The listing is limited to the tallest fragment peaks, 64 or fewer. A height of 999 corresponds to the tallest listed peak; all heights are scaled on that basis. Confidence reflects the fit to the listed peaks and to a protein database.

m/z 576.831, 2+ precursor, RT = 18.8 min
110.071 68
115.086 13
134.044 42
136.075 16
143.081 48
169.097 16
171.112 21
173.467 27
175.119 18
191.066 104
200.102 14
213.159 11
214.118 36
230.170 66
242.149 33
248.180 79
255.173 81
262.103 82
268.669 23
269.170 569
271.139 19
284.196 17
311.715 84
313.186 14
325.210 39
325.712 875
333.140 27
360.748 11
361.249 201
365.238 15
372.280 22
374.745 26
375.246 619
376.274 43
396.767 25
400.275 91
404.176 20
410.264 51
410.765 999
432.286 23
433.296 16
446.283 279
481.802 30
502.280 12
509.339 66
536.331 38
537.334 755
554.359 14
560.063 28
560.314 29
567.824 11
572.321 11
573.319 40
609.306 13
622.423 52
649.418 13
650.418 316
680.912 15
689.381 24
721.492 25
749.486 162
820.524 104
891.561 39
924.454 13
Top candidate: (+229.16)-GLHLVAAAGD
Probability: 0.99
Chemical formula: C48[13C]4H86N13[15N]O15
Monoisotopic mass: 1151.6502 Da
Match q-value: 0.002
Source protein: homogentisate 1,2-dioxygenase (CTHT_0044520, G0S946)
Cleavage: one end was not made by the enzyme
Residues whose order the peaks leave open: G1-L2
Annotation: b(6)²⁺ 410.77 | b(3) 537.33 | b(5)²⁺ 375.25 | b(4) 650.42 | b(7)²⁺ 446.28 | b(5) 749.49 | y(2) 191.07 | b(6) 820.52 | b(2) 400.28 | y(3) 262.10 | immonium H 110.07 | a(3) 509.34 | whole tag 230.17 | a(4) 622.42 | AA internal 143.08 | y(1) 134.04 | b(7) 891.56 | AAA internal 214.12 | VAA internal 242.15 | b(8)²⁺ 481.80 | y(4) 333.14 | a(5) 721.49 | a(2) 372.28 | VA internal 171.11 | y(5) 404.18 | AAAG internal 271.14 | LVA internal 284.20 | AAG internal 200.10 | VAAA internal 313.19 | AA-CO internal 115.09 | LV internal 213.16 | prec-H2O²⁺ 567.82

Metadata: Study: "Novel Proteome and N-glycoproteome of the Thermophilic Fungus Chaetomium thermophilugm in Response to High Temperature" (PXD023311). Sample from Thermochaetoides thermophila. Digestion protease: trypsin. Fragmentation: HCD; instrument: Q Exactive Plus.